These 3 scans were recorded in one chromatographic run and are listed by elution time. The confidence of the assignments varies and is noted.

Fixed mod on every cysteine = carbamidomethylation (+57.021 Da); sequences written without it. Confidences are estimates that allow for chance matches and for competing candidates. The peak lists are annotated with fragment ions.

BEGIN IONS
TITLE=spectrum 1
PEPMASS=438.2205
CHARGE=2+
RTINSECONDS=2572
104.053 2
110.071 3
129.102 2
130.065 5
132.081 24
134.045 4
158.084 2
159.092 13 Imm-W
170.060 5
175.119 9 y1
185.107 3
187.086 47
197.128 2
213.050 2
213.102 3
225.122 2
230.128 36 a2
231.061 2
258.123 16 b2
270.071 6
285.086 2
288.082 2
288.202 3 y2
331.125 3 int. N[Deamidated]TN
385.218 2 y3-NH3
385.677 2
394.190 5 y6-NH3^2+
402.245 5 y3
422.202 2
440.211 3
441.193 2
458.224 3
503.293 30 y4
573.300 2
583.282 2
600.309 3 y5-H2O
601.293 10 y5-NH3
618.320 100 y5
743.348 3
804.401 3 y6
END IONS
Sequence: AWN[Deamidated]TNLR, probability 99%

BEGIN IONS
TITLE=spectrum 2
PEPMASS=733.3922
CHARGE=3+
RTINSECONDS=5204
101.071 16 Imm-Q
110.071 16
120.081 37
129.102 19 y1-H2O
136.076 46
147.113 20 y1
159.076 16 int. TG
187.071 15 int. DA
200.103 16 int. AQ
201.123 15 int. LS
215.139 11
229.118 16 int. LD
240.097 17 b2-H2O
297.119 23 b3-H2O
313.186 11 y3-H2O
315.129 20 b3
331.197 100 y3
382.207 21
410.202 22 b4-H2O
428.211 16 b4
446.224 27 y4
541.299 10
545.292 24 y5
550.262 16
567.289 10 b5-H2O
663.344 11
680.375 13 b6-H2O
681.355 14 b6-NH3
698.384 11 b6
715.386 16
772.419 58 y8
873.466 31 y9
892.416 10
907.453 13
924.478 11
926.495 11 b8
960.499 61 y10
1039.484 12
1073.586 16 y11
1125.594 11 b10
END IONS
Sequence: EQGLR[Deamidated]LLDAQLSTGGIVDPSK, probability 99%

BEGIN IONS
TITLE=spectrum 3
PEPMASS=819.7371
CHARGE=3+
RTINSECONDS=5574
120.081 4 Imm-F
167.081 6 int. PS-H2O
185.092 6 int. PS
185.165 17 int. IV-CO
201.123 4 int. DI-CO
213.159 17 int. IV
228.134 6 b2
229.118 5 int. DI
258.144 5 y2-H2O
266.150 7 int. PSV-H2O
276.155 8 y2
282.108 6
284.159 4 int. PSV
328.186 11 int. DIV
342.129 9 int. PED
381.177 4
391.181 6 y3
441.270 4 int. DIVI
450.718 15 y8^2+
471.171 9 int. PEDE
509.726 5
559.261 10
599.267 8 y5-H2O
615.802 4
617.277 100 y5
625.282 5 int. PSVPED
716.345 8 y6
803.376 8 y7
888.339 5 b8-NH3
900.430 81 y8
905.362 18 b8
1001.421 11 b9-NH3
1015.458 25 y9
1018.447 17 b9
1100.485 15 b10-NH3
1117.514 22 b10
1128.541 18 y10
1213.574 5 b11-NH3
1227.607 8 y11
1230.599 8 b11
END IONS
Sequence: LNNN[Deamidated]GFEDIVIVIDPSVPEDEK, probability 70% / LN[Deamidated]NNGFEDIVIVIDPSVPEDEK, probability 15% / LNN[Deamidated]NGFEDIVIVIDPSVPEDEK, probability 10%

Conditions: The biological material was derived from Homo sapiens. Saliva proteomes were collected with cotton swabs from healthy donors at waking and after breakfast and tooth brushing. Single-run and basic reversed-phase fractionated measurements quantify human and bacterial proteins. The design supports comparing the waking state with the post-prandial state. Protein digestion was performed with trypsin. Acquired with HCD fragmentation.